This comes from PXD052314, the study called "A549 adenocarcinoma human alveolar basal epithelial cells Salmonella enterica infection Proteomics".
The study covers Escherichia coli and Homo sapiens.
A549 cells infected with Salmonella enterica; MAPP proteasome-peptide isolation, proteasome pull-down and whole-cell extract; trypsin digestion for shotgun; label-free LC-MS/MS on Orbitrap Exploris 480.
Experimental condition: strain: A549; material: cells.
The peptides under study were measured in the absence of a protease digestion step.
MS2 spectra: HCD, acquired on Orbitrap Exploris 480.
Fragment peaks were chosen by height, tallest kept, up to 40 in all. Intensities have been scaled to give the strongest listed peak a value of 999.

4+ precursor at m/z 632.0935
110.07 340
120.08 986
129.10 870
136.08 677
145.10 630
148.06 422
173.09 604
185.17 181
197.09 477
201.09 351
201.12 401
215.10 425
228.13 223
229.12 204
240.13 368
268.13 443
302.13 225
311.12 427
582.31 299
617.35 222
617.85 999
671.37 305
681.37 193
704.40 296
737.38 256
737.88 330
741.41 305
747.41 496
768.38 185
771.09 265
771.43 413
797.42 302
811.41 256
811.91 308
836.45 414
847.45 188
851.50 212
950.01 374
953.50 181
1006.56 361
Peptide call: [+42.0106]-ATAEVLNIGKKLYEGKTKEVYE, 90%
Modified residues: acetylation on the N-terminus | Formula: C114H185N27O37 | Calculated mass: 2524.3425 Da | Mass error: +1.0 ppm | Bonds covered: 10 of 21 | Protein match: Bifunctional phosphoribosylaminoimidazole carboxylase/phosphoribosylaminoimidazole succinocarboxamide synthetase (PAICS, P22234) | Residues: 2-23 | Protein's organism: Homo sapiens | Neutral mass: 2524.345 Da
Fragment matches: 136.08 imm. Y, 148.06 y1+, 197.09 b2-H2O+, 215.10 b2+, 268.13 b3-H2O+, 302.13 TAE internal, 311.12 y2+, 671.37 y17+++, 704.40 y18+++, 747.41 y19+++, 768.38 y6+, 771.09 y20+++, 771.43 y20+++ isotope, 836.45 y14++, 950.01 y16++, 953.50 y8+, 1006.56 y17++